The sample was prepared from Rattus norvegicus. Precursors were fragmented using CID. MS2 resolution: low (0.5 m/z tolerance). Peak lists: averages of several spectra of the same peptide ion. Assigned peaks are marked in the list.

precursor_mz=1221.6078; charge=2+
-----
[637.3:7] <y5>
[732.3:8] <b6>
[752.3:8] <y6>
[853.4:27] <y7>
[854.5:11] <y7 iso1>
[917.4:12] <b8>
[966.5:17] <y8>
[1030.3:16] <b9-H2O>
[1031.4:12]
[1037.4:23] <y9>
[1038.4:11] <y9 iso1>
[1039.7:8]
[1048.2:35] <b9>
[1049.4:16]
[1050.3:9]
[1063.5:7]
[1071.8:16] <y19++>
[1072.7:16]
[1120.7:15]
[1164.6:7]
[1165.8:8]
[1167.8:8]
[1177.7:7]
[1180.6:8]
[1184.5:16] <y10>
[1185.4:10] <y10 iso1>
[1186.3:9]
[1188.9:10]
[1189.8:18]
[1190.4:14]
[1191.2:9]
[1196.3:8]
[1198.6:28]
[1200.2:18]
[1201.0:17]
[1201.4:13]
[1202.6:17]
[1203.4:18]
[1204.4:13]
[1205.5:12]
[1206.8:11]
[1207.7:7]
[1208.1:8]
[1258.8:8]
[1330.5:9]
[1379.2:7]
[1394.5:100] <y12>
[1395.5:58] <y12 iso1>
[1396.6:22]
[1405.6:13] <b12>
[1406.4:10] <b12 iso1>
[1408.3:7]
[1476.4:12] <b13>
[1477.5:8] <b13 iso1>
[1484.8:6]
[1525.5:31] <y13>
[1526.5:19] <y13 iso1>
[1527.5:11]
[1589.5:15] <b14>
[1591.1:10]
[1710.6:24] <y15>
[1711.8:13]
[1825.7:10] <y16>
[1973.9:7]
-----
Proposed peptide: IWGLFDGQMPLFAITDTEM[+15.9949]IK
Posterior probability: 99%
PTMs: oxidation on M19
Elemental formula: C113H172N24O32S2
Theoretical neutral mass: 2441.2011 Da
Matched intensity: 54%
Source protein: Cytochrome P450 3A1 (Cyp3a1, P04800)
Residues: 71-91
Species: Rattus norvegicus
Stretches of unproven order: I1-W2, G3-F5, G7-Q8, P10-L11, T17-K21